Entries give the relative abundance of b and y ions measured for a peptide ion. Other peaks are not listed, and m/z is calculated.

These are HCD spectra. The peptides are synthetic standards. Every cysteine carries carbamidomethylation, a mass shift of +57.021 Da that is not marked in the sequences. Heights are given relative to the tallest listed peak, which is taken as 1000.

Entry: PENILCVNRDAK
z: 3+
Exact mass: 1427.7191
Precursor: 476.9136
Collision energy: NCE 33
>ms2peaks
147.113,450 <y1>
218.150,1000 <y2>
227.103,550 <b2>
333.177,30 <y3>
341.146,680 <b3>
351.698,20 <y6^2>
431.714,130 <y7^2>
454.230,400 <b4>
488.256,310 <y8^2>
489.278,70 <y4>
544.798,150 <y9^2>
567.314,110 <b5>
601.819,340 <y10^2>
603.321,340 <y5>
606.296,190 <b10^2>
641.814,10 <b11^2>
666.340,380 <y11^2>
702.389,350 <y6>
862.420,700 <y7>
975.504,520 <y8>
1088.588,50 <y9>

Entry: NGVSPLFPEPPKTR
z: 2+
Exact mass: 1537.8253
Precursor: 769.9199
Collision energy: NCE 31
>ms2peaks
172.072,190 <b2>
175.119,40 <y1>
271.140,290 <b3>
276.167,20 <y2>
358.172,120 <b4>
412.735,60 <y7^2>
455.225,20 <b5>
486.269,120 <y8^2>
501.314,20 <y4>
568.309,30 <b6>
591.338,190 <y10^2>
598.367,470 <y5>
634.854,120 <y11^2>
684.388,10 <y12^2>
712.898,10 <y13^2>
715.377,70 <b7>
727.410,30 <y6>
824.462,1000 <y7>
941.473,10 <b9>
971.531,210 <y8>
1084.615,60 <y9>
1181.668,360 <y10>
1268.700,250 <y11>

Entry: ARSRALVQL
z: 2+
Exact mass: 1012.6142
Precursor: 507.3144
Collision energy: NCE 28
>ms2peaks
132.102,200 <y1>
228.146,133 <b2>
260.160,400 <y2>
328.204,133 <b6^2>
359.229,67 <y3>
377.738,400 <b7^2>
441.767,1000 <b8^2>
471.279,133 <b4>
471.796,133 <y8^2>
786.483,467 <y7>

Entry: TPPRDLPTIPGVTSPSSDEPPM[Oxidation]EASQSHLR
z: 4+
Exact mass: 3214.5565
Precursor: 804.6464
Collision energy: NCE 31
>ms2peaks
175.119,150 <y1>
199.108,60 <b2>
288.203,80 <y2>
389.216,80 <b7^2>
399.714,20 <y7^2>
425.262,70 <y3>
439.740,110 <b8^2>
496.282,80 <b9^2>
512.294,120 <y4>
567.289,60 <b5>
573.319,20 <b11^2>
586.280,140 <y10^2>
595.269,70 <y16^3>
634.806,1000 <y11^2>
640.353,60 <y5>
680.373,140 <b6>
699.328,20 <y12^2>
727.385,250 <y6>
742.343,50 <y21^3>
777.425,20 <b7>
798.422,220 <y7>
800.357,20 <y14^2>
843.873,40 <y15^2>
878.473,430 <b8>
892.399,360 <y16^2>
927.464,170 <y8>
935.915,100 <y17^2>
986.439,100 <y18^2>
991.557,980 <b9>
1074.500,20 <y9>
1113.011,200 <y21^2>
1145.631,60 <b11>
1171.552,160 <y10>
1244.700,30 <b12>
1268.605,330 <y11>
1397.648,50 <y12>

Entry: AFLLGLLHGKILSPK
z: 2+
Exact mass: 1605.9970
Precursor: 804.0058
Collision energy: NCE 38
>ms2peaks
147.113,260 <y1>
219.113,1000 <b2>
244.166,670 <y2>
331.198,270 <y3>
332.197,400 <b3>
440.274,100 <y8^2>
444.282,80 <y4>
445.281,30 <b4>
496.816,30 <y9^2>
502.302,190 <b5>
553.358,20 <y10^2>
557.366,70 <y5>
581.869,120 <y11^2>
582.369,50 <b11^2>
615.386,100 <b6>
638.411,70 <y12^2>
638.911,30 <b12^2>
685.461,60 <y6>
694.953,40 <y13^2>
728.471,40 <b7>
742.482,270 <y7>
865.529,50 <b8>
879.541,330 <y8>
992.625,210 <y9>
1050.646,90 <b10>
1105.709,30 <y10>
1162.731,250 <y11>
1163.730,130 <b11>
1275.815,120 <y12>
1276.814,90 <b12>
1388.899,30 <y13>

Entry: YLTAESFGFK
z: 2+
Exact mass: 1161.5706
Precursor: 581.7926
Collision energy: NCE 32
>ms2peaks
147.113,50 <y1>
277.155,230 <b2>
294.181,50 <y2>
351.203,130 <y3>
378.202,40 <b3>
498.271,80 <y4>
585.303,170 <y5>
714.346,190 <y6>
785.383,250 <y7>
869.404,20 <b8>
886.430,1000 <y8>
999.515,110 <y9>

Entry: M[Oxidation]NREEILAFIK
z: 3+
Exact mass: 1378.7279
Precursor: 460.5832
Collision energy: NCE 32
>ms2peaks
147.113,570 <y1>
209.597,20 <b3^2>
239.655,10 <y4^2>
260.197,670 <y2>
262.086,10 <b2>
274.118,80 <b4^2>
296.197,60 <y5^2>
338.640,270 <b5^2>
395.182,30 <b6^2>
407.265,400 <y3>
418.187,40 <b3>
451.724,10 <b7^2>
478.302,940 <y4>
547.229,150 <b4>
559.832,60 <y9^2>
591.386,750 <y5>
616.854,110 <y10^2>
676.272,1000 <b5>
704.471,140 <y6>
789.356,340 <b6>
833.513,20 <y7>
902.440,30 <b7>
973.477,60 <b8>
1120.546,10 <b9>

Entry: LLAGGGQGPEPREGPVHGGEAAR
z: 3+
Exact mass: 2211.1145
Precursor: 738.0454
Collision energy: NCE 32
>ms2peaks
175.119,20 <y1>
227.175,220 <b2>
298.213,30 <b3>
317.193,20 <y3>
349.172,60 <y7^2>
475.744,30 <y10^2>
560.279,70 <y6>
666.842,230 <y13^2>
697.338,30 <y7>
779.890,100 <y15^2>
808.400,230 <y16^2>
872.430,40 <y17^2>
900.940,70 <y18^2>
929.451,120 <y19^2>
950.480,40 <y10>
957.962,440 <y20^2>
993.480,1000 <y21^2>
1050.022,80 <y22^2>